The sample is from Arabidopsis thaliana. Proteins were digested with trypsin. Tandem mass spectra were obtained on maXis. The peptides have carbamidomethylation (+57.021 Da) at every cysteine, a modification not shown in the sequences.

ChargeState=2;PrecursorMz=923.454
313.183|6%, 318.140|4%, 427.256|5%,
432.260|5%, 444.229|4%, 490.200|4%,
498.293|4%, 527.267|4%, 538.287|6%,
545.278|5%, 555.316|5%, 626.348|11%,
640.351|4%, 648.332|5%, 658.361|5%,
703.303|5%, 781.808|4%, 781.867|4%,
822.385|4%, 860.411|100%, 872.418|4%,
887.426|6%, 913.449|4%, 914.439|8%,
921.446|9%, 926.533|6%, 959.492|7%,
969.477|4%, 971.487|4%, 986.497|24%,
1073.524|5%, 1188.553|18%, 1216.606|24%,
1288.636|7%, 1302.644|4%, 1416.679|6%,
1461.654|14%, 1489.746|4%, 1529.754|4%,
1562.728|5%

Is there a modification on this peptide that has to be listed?
No, there is none to report.

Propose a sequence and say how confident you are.
VALTCLDNVPDTDGSIR [0.99]

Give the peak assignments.
* 432.260 = y4
* 648.332 = y6
* 860.411 = y8
* 959.492 = y9
* 1073.524 = y10
* 1188.553 = y11
* 1461.654 = y13
* 1562.728 = y14
* 781.867 = y14²⁺
* 545.278 = b5
* 658.361 = b6
* 887.426 = b8
* 986.497 = b9
* 527.267 = b5-H2O
* 640.351 = b6-H2O
* 969.477 = b9-NH3
* 914.439 = precursor-H2O²⁺
* 490.200 = TCLD internal

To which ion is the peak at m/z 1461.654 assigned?
The ion at m/z 1461.654 is y13, corresponding to the last 13 residues (CLDNVPDTDGSIR), charge 1+.